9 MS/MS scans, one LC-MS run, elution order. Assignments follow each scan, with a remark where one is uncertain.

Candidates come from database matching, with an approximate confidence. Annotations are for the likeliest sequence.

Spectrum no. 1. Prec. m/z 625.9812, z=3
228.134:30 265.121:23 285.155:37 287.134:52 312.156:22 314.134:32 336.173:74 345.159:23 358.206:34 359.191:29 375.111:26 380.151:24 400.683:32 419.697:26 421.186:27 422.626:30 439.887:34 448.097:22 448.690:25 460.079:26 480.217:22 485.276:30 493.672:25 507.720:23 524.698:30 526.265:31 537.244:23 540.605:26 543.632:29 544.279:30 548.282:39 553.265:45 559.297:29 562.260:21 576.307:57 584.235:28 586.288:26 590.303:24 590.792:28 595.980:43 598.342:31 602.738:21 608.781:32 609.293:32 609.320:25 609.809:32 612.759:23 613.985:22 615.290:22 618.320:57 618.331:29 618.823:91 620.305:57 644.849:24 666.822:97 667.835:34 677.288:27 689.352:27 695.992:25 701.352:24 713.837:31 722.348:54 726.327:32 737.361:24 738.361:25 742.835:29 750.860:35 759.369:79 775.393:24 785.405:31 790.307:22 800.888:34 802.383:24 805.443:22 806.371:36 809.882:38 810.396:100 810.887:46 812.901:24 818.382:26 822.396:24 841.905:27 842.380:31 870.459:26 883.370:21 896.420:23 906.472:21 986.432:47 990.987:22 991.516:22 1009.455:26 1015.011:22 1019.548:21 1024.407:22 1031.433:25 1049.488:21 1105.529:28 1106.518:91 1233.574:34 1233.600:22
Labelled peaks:
480.217	y4
822.396	y7
1105.529	y10
553.265	y10^2
1233.574	y11
666.822	y12^2
759.369	y14^2
809.882	y15^2
359.191	b4
544.279	b6
562.260	y5-17
689.352	y6-18
608.781	y11-17^2
722.348	y13-17^2
750.860	y14-17^2
800.888	y15-18^2
526.265	b6-18
810.396	b9-18
620.305	prec-17^3
285.155	int. GQV
287.134	int. TGQ
Putative IDs:
1. GTVTGQVQGPEDKVN[+0.9840]SMK 55%

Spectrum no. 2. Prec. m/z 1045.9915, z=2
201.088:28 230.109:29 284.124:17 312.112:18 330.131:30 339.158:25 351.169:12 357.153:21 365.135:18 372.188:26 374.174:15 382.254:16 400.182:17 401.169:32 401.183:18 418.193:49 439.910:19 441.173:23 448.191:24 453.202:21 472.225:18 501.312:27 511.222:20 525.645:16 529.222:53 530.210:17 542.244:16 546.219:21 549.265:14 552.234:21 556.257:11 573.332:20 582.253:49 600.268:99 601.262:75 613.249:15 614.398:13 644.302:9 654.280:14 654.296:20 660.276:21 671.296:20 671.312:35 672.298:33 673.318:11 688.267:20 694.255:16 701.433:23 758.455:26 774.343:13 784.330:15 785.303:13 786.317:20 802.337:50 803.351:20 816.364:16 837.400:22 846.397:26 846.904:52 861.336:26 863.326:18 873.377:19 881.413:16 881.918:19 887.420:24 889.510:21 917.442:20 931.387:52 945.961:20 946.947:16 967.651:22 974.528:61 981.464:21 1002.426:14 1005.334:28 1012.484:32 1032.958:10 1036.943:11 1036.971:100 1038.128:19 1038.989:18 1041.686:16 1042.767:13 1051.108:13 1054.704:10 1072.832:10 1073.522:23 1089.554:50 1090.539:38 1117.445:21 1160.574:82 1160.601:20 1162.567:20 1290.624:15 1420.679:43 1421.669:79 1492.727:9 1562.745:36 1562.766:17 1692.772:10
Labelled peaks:
501.312	y4
614.398	y5
701.433	y6
758.455	y7
974.528	y9
1089.554	y10
1160.601	y11
1420.679	y13
1562.745	y15
881.413	y17^2
945.961	y18^2
981.464	y19^2
201.088	b2
330.131	b3
401.169	b4
529.222	b5
600.268	b6
671.296	b7
802.337	b8
931.387	b9
1002.426	b10
1117.445	b11
837.400	y16-17^2
511.222	b5-18
582.253	b6-18
654.280	b7-17
784.330	b8-18
785.303	b8-17
774.343	a8
1036.971	prec-18^2
400.182	int. AEAQ
881.918	y17^2 M+1
Putative IDs:
1. EAEAQAAMEAN[+0.9840]SEGSLTRPK 99%

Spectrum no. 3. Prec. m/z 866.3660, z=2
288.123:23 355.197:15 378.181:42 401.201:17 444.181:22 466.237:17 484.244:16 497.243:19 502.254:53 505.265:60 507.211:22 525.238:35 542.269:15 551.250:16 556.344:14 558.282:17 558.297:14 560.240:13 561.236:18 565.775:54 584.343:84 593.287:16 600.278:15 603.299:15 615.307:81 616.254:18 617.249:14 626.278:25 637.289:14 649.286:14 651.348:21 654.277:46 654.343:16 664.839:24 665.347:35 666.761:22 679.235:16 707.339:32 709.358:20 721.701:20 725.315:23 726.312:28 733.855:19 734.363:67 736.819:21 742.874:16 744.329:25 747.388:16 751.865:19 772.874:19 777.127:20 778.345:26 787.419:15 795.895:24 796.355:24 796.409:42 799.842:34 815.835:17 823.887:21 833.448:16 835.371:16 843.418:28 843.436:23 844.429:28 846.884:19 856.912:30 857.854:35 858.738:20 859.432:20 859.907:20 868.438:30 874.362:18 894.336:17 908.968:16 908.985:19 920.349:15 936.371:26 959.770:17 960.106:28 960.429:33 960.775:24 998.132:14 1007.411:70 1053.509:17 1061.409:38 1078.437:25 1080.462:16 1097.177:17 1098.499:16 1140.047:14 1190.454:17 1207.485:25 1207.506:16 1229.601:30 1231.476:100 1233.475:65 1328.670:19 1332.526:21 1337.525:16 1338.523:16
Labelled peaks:
679.235	y5
936.371	y7
1007.411	y8
1078.437	y9
1207.485	y10
525.238	b4
654.277	b5
725.315	b6
796.355	b7
799.842	b13^2
1061.409	y9-17
1190.454	y10-17
378.181	b3-18
778.345	b7-18
497.243	a4
626.278	a5
857.854	prec-17^2
Putative IDs:
1. FTFEEAAKEC[+71.0371]ENQD 80%

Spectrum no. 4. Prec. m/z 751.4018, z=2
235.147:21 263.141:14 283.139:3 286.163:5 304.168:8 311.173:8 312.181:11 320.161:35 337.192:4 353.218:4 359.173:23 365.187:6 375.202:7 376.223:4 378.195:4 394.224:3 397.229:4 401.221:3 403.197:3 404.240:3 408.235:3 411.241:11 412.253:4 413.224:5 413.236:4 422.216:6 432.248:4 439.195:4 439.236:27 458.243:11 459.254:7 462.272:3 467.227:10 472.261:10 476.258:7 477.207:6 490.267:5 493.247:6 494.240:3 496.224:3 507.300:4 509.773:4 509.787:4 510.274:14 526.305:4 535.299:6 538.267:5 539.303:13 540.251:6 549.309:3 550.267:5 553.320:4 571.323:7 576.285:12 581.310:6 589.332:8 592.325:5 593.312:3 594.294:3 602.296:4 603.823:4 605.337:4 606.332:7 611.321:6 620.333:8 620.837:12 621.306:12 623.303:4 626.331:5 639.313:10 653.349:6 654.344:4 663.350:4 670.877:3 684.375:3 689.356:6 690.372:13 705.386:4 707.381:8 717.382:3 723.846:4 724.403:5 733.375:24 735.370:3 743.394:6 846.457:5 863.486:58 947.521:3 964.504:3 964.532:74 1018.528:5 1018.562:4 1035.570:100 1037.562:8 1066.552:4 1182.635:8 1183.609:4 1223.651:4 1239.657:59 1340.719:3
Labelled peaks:
312.181	y2
411.241	y3
539.303	y4
653.349	y5
863.486	y7
432.248	y7^2
964.532	y8
1035.570	y9
1182.635	y10
1239.657	y11
620.333	y11^2
263.141	b2
320.161	b3
467.227	b4
538.267	b5
639.313	b6
394.224	y3-17
733.375	y6-17
846.457	y7-17
509.773	y9-17^2
611.321	y11-18^2
621.306	b6-18
235.147	a2
439.236	a4
510.274	a5
304.168	int. VGF
375.202	int. VGFA
576.285	int. PNQVH
620.837	y11^2 M+1
Putative IDs:
1. YVGFATLPNQVHR 99%

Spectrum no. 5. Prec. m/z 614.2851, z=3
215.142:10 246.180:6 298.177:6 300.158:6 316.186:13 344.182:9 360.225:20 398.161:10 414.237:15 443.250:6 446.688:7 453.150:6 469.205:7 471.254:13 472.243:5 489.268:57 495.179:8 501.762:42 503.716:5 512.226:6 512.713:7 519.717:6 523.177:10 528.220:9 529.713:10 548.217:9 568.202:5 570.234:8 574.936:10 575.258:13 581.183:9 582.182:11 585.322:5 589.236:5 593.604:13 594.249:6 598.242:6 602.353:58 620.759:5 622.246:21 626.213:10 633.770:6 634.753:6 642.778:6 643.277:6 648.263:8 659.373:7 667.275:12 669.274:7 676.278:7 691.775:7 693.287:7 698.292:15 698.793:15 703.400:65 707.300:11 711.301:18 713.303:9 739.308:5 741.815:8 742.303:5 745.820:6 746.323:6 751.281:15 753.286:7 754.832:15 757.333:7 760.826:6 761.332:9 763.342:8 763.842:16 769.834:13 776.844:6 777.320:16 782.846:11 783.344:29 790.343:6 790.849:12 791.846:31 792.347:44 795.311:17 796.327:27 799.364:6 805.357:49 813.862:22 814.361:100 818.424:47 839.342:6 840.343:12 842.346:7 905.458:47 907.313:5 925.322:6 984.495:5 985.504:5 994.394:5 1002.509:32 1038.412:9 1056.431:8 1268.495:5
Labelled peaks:
246.180	y2
360.225	y3
489.268	y4
602.353	y5
703.400	y6
818.424	y7
905.458	y8
1002.509	y9
501.762	y9^2
763.342	y13^2
813.862	y14^2
215.142	b2
316.186	b3
839.342	b7
471.254	y4-18
472.243	y4-17
585.322	y5-17
984.495	y9-18
698.292	y12-17^2
754.832	y13-17^2
805.357	y14-17^2
298.177	b3-18
344.182	int. TLE
443.250	int. TLEV
698.793	y12-17^2 M+1
985.504	y9-18 M+1
Putative IDs:
1. TITLEVEPSDTIENVK with an iron(III) ion in place of three protons (+52.911 Da) (unlocalised) 90%

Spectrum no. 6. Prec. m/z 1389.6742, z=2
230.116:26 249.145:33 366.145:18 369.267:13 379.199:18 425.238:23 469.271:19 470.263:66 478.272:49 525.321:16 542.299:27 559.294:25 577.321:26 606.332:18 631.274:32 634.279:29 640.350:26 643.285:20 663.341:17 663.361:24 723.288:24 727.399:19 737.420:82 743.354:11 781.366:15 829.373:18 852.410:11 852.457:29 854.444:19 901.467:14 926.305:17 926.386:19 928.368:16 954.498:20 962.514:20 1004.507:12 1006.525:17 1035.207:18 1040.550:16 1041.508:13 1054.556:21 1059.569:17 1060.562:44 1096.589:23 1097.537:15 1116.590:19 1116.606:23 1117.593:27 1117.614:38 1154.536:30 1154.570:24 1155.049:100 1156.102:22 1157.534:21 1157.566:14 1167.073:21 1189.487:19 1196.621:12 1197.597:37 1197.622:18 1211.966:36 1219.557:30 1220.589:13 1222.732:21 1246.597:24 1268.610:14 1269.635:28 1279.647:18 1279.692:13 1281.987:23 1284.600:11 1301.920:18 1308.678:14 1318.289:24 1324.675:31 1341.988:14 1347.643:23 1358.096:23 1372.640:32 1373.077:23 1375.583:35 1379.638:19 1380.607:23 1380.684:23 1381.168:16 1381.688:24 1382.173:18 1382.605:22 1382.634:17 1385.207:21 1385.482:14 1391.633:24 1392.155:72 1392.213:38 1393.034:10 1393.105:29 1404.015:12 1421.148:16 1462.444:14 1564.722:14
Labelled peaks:
478.272	y4
606.332	y5
663.361	y6
962.514	y9
1059.569	y10
1116.590	y11
1279.647	y12
1154.570	y22^2
1268.610	y24^2
470.263	b4
737.420	b7
852.457	b8
1097.537	b11
1196.621	b12
1324.675	b13
1564.722	y14-17
1380.684	prec-17^2
1117.593	y11 M+1
1197.622	b12 M+1
Putative IDs:
1. LQVEPAVDTSGVQC[+71.0371]YGPGIEGQGVFR selected as M+1 60%
2. LQVEPAVDTSGVQ[+0.9840]C[+71.0371]YGPGIEGQGVFR 30%
A deamidated peptide is hard to tell from a heavier isotope of the unmodified one.

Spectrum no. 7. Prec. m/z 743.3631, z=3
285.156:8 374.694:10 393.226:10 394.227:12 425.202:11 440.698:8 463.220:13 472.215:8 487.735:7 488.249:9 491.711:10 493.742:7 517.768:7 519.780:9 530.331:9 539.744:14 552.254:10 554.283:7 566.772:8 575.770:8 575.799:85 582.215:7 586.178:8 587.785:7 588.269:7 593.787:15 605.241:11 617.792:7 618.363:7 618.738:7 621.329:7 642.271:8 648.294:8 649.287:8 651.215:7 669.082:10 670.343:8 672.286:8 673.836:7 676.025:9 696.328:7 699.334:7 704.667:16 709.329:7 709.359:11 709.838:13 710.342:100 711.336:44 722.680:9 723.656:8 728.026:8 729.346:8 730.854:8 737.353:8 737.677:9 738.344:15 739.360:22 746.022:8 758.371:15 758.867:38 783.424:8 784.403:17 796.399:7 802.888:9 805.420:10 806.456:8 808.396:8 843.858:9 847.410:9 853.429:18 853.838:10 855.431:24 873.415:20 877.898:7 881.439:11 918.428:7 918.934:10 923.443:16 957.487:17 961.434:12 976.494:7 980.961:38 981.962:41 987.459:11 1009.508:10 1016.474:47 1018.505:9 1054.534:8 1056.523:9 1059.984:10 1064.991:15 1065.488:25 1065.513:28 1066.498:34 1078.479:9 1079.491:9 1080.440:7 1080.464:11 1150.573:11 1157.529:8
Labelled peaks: -
Putative IDs: none found

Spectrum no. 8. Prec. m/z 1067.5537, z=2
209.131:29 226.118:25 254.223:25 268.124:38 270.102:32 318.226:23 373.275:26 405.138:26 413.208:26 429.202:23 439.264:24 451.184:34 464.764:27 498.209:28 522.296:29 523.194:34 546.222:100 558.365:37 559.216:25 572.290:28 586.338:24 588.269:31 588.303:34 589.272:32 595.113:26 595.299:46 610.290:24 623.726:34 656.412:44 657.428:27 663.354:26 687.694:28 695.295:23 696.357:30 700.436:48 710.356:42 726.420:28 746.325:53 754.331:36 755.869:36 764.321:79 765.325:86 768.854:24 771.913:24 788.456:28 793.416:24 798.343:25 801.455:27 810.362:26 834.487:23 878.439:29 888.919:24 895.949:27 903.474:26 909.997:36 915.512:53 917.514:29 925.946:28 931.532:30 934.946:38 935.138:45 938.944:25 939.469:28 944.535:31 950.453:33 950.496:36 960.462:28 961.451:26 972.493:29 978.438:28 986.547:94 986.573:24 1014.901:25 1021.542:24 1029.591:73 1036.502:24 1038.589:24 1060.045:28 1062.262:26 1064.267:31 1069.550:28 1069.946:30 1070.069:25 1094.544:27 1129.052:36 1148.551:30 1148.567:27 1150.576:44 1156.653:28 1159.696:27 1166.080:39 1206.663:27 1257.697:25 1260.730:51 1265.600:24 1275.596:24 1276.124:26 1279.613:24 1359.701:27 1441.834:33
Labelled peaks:
373.275	y3
558.365	y5
657.428	y6
915.512	y8
986.547	y9
1156.653	y11
1257.697	y12
1441.834	y14
546.222	b4
764.321	b6
978.438	b8
1148.567	b10
746.325	b6-18
960.462	b8-18
950.453	a8
Putative IDs:
1. [+26.0157]-DQFEFALTAVAEEVNAILK 85%

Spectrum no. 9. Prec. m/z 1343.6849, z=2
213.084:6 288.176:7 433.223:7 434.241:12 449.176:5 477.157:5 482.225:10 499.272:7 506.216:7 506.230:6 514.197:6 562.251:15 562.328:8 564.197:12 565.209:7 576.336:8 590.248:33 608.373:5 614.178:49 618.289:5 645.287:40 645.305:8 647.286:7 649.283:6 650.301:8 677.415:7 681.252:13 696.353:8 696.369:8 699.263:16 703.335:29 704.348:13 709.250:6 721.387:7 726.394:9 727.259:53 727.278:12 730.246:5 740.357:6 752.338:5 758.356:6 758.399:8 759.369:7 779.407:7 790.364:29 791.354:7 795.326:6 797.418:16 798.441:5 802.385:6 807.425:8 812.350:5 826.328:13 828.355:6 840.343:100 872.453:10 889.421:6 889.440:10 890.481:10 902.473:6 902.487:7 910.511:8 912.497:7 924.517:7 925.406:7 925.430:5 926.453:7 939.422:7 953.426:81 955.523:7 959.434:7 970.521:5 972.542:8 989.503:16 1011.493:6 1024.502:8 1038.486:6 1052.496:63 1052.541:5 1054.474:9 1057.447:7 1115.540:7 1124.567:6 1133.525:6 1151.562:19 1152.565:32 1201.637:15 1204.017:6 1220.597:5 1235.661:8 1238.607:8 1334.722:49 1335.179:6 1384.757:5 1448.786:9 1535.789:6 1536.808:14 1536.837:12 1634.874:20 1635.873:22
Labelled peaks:
434.241	y3
696.369	y5
797.418	y6
910.511	y7
1334.722	y11
1448.786	y12
1634.874	y14
614.178	b5
727.259	b6
840.343	b7
953.426	b8
1052.496	b9
1151.562	b10
1238.607	b11
779.407	y6-18
709.250	b6-18
1220.597	b11-18
699.263	a6
812.350	a7
925.430	a8
1024.502	a9
1335.179	prec-17^2
590.248	int. PDC[+47.9847]II
703.335	int. PDC[+47.9847]III
1635.873	y14 M+1
Putative IDs:
1. YSPDC[+47.9847]IIIVVSNPVDILTYVTWK 85%

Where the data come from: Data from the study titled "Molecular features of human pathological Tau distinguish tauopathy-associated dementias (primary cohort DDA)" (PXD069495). Sample organism: Homo sapiens. Enzyme: trypsin. Data acquired on timsTOF Pro.